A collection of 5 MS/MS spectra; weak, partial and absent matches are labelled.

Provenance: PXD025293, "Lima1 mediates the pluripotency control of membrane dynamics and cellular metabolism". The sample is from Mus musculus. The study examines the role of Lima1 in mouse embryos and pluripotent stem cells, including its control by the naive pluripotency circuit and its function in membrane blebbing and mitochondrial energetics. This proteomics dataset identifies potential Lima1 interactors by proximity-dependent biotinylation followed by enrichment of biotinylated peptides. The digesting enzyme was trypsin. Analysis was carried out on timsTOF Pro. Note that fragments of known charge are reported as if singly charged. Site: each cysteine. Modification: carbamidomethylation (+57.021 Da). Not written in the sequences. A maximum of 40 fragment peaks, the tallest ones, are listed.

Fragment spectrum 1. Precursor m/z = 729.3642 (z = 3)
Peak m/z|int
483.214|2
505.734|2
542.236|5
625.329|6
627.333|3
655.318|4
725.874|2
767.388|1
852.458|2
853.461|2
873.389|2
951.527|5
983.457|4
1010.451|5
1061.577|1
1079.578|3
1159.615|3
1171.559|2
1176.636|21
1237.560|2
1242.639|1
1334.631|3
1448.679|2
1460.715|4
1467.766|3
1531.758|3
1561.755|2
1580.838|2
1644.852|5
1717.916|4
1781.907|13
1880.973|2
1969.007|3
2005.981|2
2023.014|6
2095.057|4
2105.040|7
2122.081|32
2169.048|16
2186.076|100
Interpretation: W(diox)SVHIAM(ox)HPQVNIYSVTR 0.85 or none of these 0.15
Peak labels:
m/z 625.33: y5
m/z 852.46: y7
m/z 951.53: y8
m/z 1079.58: y9
m/z 1176.64: y10
m/z 1460.72: y12
m/z 1531.76: y13
m/z 1644.85: y14
m/z 1781.91: y15
m/z 1880.97: y16
m/z 542.24: b4
m/z 655.32: b5
m/z 873.39: b7
m/z 1010.45: b8
m/z 505.73: b8^2+
m/z 1334.63: b11
m/z 1448.68: b12
m/z 1561.76: b13
m/z 1061.58: y9-H2O
m/z 1159.62: y10-NH3
m/z 1467.77: y13-CH4SO
m/z 1717.92: y15-CH4SO
m/z 1171.56: b10-CH4SO
m/z 2186.08: precursor
m/z 853.46: y7 isotope

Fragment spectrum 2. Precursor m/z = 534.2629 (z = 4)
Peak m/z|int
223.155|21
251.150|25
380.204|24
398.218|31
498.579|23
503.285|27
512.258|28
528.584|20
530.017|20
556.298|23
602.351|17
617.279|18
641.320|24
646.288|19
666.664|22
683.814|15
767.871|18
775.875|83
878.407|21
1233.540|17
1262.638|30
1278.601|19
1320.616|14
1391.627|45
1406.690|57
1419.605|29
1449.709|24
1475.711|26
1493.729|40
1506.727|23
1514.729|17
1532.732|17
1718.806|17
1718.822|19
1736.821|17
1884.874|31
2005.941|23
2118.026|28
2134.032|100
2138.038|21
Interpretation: none found

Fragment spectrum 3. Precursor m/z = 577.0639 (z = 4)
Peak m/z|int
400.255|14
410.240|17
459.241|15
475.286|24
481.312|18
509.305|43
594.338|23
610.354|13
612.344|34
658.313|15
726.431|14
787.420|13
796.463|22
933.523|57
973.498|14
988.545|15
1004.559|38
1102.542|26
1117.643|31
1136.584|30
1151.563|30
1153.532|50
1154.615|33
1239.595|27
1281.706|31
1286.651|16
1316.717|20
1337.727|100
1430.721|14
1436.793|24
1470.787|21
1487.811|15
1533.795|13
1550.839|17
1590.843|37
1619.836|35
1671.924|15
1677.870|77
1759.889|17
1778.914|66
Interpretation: ISVAGVTSGN(-nh3)VGYLAHAIHQVTK 0.70 or none of these 0.30
Peak labels:
m/z 475.29: y4
m/z 612.34: y5
m/z 796.46: y7
m/z 933.52: y8
m/z 1004.56: y9
m/z 1117.64: y10
m/z 1337.73: y12
m/z 1436.79: y13
m/z 1590.84: y15
m/z 1677.87: y16
m/z 1778.91: y17
m/z 594.34: y5-H2O
m/z 410.24: b5-H2O
m/z 509.31: b6-H2O
m/z 610.35: b7-H2O
m/z 459.24: internal-HAIH

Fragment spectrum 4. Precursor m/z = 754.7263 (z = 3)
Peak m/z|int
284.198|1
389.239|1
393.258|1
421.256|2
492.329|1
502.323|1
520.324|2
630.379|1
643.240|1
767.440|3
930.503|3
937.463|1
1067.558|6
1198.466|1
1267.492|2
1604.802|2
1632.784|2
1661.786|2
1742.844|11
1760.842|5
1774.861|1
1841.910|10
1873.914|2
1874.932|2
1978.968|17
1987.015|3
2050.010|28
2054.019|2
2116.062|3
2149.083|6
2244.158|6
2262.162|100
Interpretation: LVAHVSW(diox)ELQHYHQLLEK 0.85 or none of these 0.15
Peak labels:
m/z 389.24: y3
m/z 502.32: y4
m/z 630.38: y5
m/z 767.44: y6
m/z 930.50: y7
m/z 1742.84: y13
m/z 1841.91: y14
m/z 1978.97: y15
m/z 2050.01: y16
m/z 2149.08: y17
m/z 284.20: b3
m/z 421.26: b4
m/z 520.32: b5
m/z 1067.56: b9
m/z 1632.78: b13
m/z 1760.84: b14
m/z 1873.91: b15
m/z 937.46: b15^2+
m/z 1987.02: b16
m/z 2116.06: b17
m/z 393.26: a4
m/z 492.33: a5
m/z 1604.80: a13
m/z 2262.16: precursor
m/z 1874.93: b15 isotope

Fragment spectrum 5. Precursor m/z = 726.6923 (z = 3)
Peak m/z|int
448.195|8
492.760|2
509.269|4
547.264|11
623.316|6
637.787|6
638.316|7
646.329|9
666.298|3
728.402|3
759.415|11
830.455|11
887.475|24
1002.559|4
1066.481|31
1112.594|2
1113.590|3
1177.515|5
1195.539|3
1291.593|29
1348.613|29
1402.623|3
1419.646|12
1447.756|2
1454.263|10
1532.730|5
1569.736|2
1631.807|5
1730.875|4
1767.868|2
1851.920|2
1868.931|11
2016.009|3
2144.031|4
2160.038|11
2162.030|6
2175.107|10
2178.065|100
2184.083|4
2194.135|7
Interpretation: YFHVVIAGPQDS(-h2o)PFEGGTFK 0.55 or YFHVVIAGPQD(-h2o)SPFEGGTFK 0.35 or none of these 0.10
Peak labels (top candidate):
m/z 509.27: y5
m/z 638.32: y6
m/z 1066.48: y10
m/z 1291.59: y12
m/z 1348.61: y13
m/z 1419.65: y14
m/z 1532.73: y15
m/z 1631.81: y16
m/z 1730.88: y17
m/z 623.32: y18^3+
m/z 448.20: b3
m/z 547.26: b4
m/z 646.33: b5
m/z 759.42: b6
m/z 830.46: b7
m/z 887.48: b8
m/z 492.76: b9^2+
m/z 1112.59: b10
m/z 1177.52: y11-NH3
m/z 637.79: y12-NH3^2+
m/z 666.30: y13-NH3^2+
m/z 1402.62: y14-NH3
m/z 2178.07: precursor
m/z 1113.59: b10 isotope